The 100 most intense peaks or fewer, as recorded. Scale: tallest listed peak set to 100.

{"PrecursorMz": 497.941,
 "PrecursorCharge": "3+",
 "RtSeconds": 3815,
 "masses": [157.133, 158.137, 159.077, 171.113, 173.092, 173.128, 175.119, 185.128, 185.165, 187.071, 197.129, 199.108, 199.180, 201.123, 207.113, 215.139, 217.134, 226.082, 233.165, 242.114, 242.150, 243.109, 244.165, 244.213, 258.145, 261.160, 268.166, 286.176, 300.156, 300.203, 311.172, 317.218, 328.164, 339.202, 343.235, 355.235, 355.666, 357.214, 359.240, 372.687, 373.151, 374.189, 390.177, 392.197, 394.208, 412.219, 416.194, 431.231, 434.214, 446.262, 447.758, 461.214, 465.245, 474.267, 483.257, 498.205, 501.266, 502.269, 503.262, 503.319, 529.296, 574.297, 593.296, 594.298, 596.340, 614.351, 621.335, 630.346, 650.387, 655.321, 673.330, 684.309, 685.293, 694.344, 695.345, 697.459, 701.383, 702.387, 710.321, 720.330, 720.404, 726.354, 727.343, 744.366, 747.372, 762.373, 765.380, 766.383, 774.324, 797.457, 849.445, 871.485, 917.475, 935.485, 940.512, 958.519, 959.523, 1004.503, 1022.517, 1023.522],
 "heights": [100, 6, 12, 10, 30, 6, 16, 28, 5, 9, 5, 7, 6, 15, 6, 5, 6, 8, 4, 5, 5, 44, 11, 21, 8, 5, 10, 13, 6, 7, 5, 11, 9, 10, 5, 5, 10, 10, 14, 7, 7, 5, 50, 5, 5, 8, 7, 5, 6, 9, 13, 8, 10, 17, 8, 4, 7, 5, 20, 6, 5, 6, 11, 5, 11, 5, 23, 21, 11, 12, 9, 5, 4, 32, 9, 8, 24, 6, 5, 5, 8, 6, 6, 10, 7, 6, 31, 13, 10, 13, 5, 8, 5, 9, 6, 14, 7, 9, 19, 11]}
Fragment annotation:
y3	317.218
y4	446.262
y5	593.296
y6	694.344
y7	765.380
y9	935.485
y10	1022.517
b2	185.128
b3	286.176
b4	357.214
b7	614.351
y5-CH4SO	529.296
y6-CH4SO	630.346
y7-CH4SO	701.383
y7-H2O	747.372
y7-H2O^2	374.189
y9-CH4SO	871.485
y9-H2O	917.475
y10-CH4SO	958.519
y10-H2O	1004.503
b3-H2O	268.166
b4-H2O	339.202
b7-H2O	596.340
a2	157.133
internal GLA	242.150
internal ISG	258.145
internal EGL	300.156
a2 13C	158.137
y5 13C	594.298
y6 13C	695.345
y7-CH4SO 13C	702.387
y7 13C	766.383
y10-CH4SO 13C	959.523
y10 13C	1023.522
Putative IDs: {"AITAISGLATM[+15.9949]EGLK": "99%"}
Molecular formula: C64H114N16O22S | Monoisotopic mass: 1490.8014 Da | Explained intensity: 43% | Taxon: Entamoeba histolytica | Order taken from the database: A1-I2, G13-K15
Probable co-eluting peptide: TPFFSVVAK [z=2] - b2 199.108, y5 503.319, y6 650.387, y7 797.457, b8 849.445

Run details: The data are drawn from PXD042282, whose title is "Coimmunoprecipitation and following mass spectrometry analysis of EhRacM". Source organism: Entamoeba histolytica HM-1:IMSS. Proteolysis: trypsin. Instrument used: Orbitrap Fusion Lumos.